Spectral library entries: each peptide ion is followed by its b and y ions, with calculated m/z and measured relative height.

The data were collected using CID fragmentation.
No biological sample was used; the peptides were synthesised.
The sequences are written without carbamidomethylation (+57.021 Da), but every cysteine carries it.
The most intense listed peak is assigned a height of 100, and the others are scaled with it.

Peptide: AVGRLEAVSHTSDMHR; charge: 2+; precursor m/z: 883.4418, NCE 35
312.178	1	y2
384.235	5	b4
398.737	1	b8(2+)
442.253	1	b9(2+)
443.218	55	y3
497.319	2	b5
535.246	1	y9(2+)
558.245	3	y4
561.307	1	b11(2+)
570.764	1	y10(2+)
626.362	20	b6
635.286	1	y11(2+)
645.277	3	y5
662.336	7	b13(2+)
691.828	2	y12(2+)
697.399	4	b7
727.856	2	b14(2+)
746.325	7	y6
769.878	4	y13(2+)
796.386	20	b15(2+)
796.468	20	b8
798.389	4	y14(2+)
970.416	19	y8
1020.559	6	b10
1069.484	8	y9
1121.606	2	b11
1140.521	26	y10
1208.638	2	b12
1269.564	5	y11
1323.665	100	b13
1382.648	10	y12
1454.706	6	b14
1591.765	22	b15

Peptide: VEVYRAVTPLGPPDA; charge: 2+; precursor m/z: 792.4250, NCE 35
229.118	1	b2
302.135	2	y3
328.187	1	b3
399.187	15	y4
409.232	1	b7(2+)
456.209	11	y5
491.250	1	b4
508.282	1	b9(2+)
547.304	1	y11(2+)
569.293	1	y6
593.335	1	b11(2+)
628.835	2	y12(2+)
641.861	2	b12(2+)
647.351	7	b5
666.346	96	y7
678.370	5	y13(2+)
690.388	2	b13(2+)
718.388	4	b6
742.891	1	y14(2+)
747.901	5	b14(2+)
767.393	66	y8
817.457	68	b7
866.462	3	y9
918.504	100	b8
937.499	6	y10
1015.557	1	b9
1093.600	3	y11
1128.641	20	b10
1185.663	19	b11
1256.663	2	y12
1282.715	1	b12
1355.732	1	y13
1379.768	1	b13
1484.774	1	y14
1494.795	1	b14

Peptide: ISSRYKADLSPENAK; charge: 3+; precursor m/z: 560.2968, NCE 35
201.123	12	b2
218.150	3	y2
231.121	1	y4(2+)
279.648	10	y5(2+)
288.155	1	b3
304.164	1	b5(2+)
323.164	3	y6(2+)
332.193	24	y3
368.211	7	b6(2+)
379.706	1	y7(2+)
403.730	33	b7(2+)
437.219	1	y8(2+)
444.257	8	b4
461.235	86	y4
461.243	86	b8(2+)
472.738	3	y9(2+)
517.785	30	b9(2+)
558.288	1	y5
607.320	9	b5
609.828	3	b11(2+)
618.317	3	y11(2+)
645.320	100	y6
674.349	25	b12(2+)
696.367	2	y12(2+)
731.370	26	b13(2+)
735.415	29	b6
739.884	59	y13(2+)
758.404	84	y7
766.889	35	b14(2+)
783.400	56	y14(2+)
806.452	10	b7
873.431	25	y8
921.479	27	b8
944.468	16	y9
1034.563	4	b9
1072.563	1	y10
1121.595	3	b10
1218.648	1	b11
1235.627	1	y11
1347.690	1	b12
1391.728	1	y12

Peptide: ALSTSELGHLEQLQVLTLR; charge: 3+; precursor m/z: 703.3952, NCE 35
272.160	2	b3
288.203	7	y2
301.205	1	y5(2+)
365.235	2	y6(2+)
373.208	1	b4
389.251	32	y3
421.777	3	y7(2+)
448.727	1	b9(2+)
460.240	2	b5
485.806	3	y8(2+)
502.335	60	y4
505.269	1	b10(2+)
550.327	2	y9(2+)
569.791	4	b11(2+)
589.283	5	b6
601.403	43	y5
606.869	4	y10(2+)
633.820	16	b12(2+)
675.399	19	y11(2+)
690.362	24	b13(2+)
703.909	1	y12(2+)
729.462	26	y6
754.391	65	b14(2+)
759.388	2	b8
760.451	11	y13(2+)
803.925	100	b15(2+)
824.973	8	y14(2+)
842.546	13	y7
860.467	59	b16(2+)
868.489	22	y15(2+)
896.447	3	b9
910.991	21	b17(2+)
919.013	16	y16(2+)
962.529	79	y17(2+)
967.533	12	b18(2+)
970.604	6	y8
1009.531	2	b10
1099.647	1	y9
1138.574	6	b11
1212.731	1	y10
1266.632	5	b12
1349.790	1	y11
1379.717	3	b13
1406.811	1	y12
1507.775	1	b14
1519.896	1	y13